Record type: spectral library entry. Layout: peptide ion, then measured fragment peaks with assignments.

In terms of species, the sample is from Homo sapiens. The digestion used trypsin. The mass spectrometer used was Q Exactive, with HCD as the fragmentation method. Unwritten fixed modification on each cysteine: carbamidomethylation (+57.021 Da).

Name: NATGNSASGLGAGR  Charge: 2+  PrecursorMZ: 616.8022
86.097 52 L/I immonium
87.056 15 a1
88.040 14
89.072 36
101.071 30
110.072 16
129.102 100
141.066 15
147.112 22
157.097 15
158.092 77 a2
175.119 33 y1
183.076 46
186.087 86 b2
200.103 76
232.141 19 y2
287.135 24 b3
360.198 41 y4
487.262 22
493.212 39
507.746 33
515.258 24 y12-H2O 2+
515.753 16 y12-NH3 2+
530.304 36 y6
533.267 26
598.299 16
599.271 25
607.794 29 precursor-H2O 2+
662.309 36
688.373 50 y8
709.253 18
775.400 80 y9
789.272 18
845.813 17
889.446 22 y10
904.435 33
946.469 82 y11
1015.466 16
1032.496 48
1047.518 42 y12
Conf.: 99%

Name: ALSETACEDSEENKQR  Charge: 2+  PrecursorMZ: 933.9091
138.055 35
157.133 23 a2
163.060 13
168.065 17
175.119 44 y1
185.128 23 b2
204.086 69
217.082 11 int(SE)
272.160 13 b3
303.177 29 y2
318.129 13 int(SET)
366.139 19
371.154 13
375.235 22
383.192 13 b4-H2O
431.272 13 y3
484.240 14 b5-H2O
502.248 17 b5
545.314 26 y4
555.276 15 b6-H2O
573.285 12 b6
674.363 18 y5
683.286 14 y11 2+
733.810 38 y12 2+
798.334 23 y13 2+
832.842 13 y14-H2O 2+
833.340 15 y14-NH3 2+
841.849 100 y14 2+
889.429 13
890.433 56 y7
891.910 19
892.414 26
898.391 12 y15 2+
916.408 26
924.904 58 precursor-H2O 2+
1005.458 35 y8
1134.501 33 y9
1294.531 64 y10
1365.567 46 y11
1466.617 26 y12
Conf.: 99%

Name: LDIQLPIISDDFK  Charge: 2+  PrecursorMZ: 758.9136
120.081 13 F immonium
129.102 22 y1-H2O
136.076 32
147.113 12 y1
157.097 8
171.112 6
175.119 12
200.103 11
201.123 22 a2
217.081 10
229.118 29 b2
242.150 39 int(IQ)
246.126 6
283.144 8
294.181 8 y2
341.218 10
342.201 16 b3
355.234 7 int(IQL)
357.176 16 int(DIQ)
359.227 7
452.250 6 b4-H2O
453.234 7 b4-NH3
470.261 32 b4
555.350 7 a5
575.287 7
583.346 11 b5
603.798 10
611.265 14 y5
641.313 11 int(PIISDD)
724.350 10 y6
741.421 22
820.459 10
866.452 6
902.525 7
923.471 8
934.488 100 y8
1017.559 10
1047.572 22 y9
1158.605 6 y10-NH3
1175.628 6 y10
Conf.: 99%

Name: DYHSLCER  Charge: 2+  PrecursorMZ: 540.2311
84.045 6 E-H2O immonium
84.081 27
86.097 45 L/I immonium
102.055 6 E immonium
110.072 27 H immonium
119.082 7
129.102 58
136.076 8 Y immonium
147.113 10
157.133 19
169.097 5
175.119 13 y1
185.128 9
199.180 28
227.175 15
230.113 8
251.102 12 a2
262.151 18
272.172 22
392.181 14 y6-H2O 2+
398.144 5 b3-H2O
401.187 36 y6 2+
416.157 9 b3
418.704 16
426.750 100
427.258 36
434.717 15
482.720 5 y7 2+
505.284 6
531.231 8 precursor-H2O 2+
575.277 14
577.276 8 y4
664.307 27 y5
671.327 5
738.341 9
801.368 6 y6
850.465 7
851.427 16
852.499 10
894.400 6
Conf.: 99%